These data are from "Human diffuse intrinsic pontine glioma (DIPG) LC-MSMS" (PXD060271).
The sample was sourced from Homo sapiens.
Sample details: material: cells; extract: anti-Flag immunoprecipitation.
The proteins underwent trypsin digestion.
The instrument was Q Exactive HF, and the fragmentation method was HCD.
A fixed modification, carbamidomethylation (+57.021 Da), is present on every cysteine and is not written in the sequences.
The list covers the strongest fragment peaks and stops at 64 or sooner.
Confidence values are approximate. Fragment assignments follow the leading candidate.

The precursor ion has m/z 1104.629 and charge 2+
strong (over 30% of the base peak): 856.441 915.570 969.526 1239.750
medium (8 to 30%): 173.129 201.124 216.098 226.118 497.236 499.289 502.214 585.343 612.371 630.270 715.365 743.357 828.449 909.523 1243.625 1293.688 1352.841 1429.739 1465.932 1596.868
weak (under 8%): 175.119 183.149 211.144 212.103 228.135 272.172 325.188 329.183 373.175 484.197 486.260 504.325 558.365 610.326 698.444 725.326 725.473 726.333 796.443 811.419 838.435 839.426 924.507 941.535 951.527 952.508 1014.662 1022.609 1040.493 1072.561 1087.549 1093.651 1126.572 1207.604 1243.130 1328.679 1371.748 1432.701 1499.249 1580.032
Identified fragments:
1239.75,y11
856.44,b7
915.57,y8
969.53,b8
1352.84,y12
743.36,b6
1465.93,y13
201.12,y2-NH3
502.21,b4
499.29,int. KEQL
828.45,a7
630.27,b5
1293.69,b11
226.12,int. PQ
585.34,int. PLFNI
715.37,a6
325.19,int. PQV
839.43,b7-NH3
941.54,a8
838.44,b7-H2O
952.51,b8-NH3
484.20,b4-H2O
558.37,y5
373.18,b3
183.15,int. IP-CO
726.33,b6-NH3
211.14,int. IP
228.14,int. QV
951.53,b8-H2O
Peptide candidates:
* DEKEQLIIPQVPLFNILAK (confidence 90%)
Formula: C103H170N24O29
Monoisotopic mass: 2207.2566 Da
Protein: Ubiquitin carboxyl-terminal hydrolase 39 (USP39, Q53GS9)
Protein positions: 403-421
Organism: Homo sapiens
Stretches of unproven order: D1-K3, P9-V11, P12-F14, N15-K19